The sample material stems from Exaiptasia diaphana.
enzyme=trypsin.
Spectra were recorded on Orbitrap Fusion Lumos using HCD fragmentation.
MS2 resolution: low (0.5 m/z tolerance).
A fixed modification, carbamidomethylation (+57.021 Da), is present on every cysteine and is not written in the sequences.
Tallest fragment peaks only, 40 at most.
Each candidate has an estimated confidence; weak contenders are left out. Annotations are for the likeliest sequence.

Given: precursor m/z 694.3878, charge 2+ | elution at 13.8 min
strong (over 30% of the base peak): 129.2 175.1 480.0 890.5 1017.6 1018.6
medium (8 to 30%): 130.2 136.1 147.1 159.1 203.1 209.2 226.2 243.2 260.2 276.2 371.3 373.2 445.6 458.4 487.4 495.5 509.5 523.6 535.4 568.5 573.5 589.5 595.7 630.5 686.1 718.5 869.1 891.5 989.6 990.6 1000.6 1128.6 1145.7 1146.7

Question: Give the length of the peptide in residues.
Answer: 11 residues.

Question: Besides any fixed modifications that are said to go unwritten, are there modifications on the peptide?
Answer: No reportable modification.

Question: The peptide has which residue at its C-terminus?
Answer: Lysine, i.e. K.

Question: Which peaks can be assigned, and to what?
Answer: 147.1 = y1 +K | 260.2 = y2 +L | 535.4 = y4 +FQ | 1017.6 = y8 | 509.5 = y8^2 | 1145.7 = y9 +K | 573.5 = y9^2 | 630.5 = y10^2 +N | 243.2 = b2 +KN | 371.3 = b3 +K | 1000.6 = b8 | 1128.6 = b9 +Q | 129.2 = y1-18 | 226.2 = b2-17 | 1018.6 = y8+i | 1146.7 = y9+i

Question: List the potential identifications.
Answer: KNKPEQQFQLK, near certain, 99%

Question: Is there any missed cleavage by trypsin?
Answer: The number of missed sites is 1: after K1.

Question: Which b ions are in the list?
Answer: b2, b3, b8 and b9.

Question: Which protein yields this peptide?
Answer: ZP domain-containing protein (A0A913X4J0), residues 238 to 248.